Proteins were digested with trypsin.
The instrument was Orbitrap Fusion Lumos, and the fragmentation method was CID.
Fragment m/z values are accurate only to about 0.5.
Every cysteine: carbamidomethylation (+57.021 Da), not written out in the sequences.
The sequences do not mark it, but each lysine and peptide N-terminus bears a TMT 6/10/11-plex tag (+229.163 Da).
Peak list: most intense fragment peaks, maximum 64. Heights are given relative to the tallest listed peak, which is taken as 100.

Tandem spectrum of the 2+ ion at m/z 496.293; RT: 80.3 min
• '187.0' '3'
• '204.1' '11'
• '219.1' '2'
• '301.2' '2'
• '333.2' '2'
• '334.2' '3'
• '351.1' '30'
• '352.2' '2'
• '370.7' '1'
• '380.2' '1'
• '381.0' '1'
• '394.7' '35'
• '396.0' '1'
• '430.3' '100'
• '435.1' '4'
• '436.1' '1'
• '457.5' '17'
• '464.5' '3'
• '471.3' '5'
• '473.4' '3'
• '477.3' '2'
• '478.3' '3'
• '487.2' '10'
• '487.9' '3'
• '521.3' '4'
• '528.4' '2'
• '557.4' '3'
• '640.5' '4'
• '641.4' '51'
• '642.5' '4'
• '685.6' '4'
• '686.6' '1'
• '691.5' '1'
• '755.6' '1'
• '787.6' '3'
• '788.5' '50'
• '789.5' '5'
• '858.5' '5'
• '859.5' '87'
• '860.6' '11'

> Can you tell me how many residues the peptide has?
A total of 8 residues.

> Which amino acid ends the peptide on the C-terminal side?
It is asparagine (N).

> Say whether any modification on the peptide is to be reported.
Modifications to report: none.

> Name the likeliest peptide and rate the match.
AGLGLFAN (99%)

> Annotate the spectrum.
859.5 [b7]; 641.4 [b5]; 788.5 [b6]; 351.1 [y3]; 860.6 [b7 isotope]; 204.1 [y2]; 487.2 [prec-H2O^2+]; 471.3 [b3]; 789.5 [b6 isotope]; 521.3 [y5]; 642.5 [b5 isotope]; 334.2 [y3-NH3]; 187.0 [y2-NH3]; 528.4 [b4]; 301.2 [b1]; 352.2 [y3 isotope]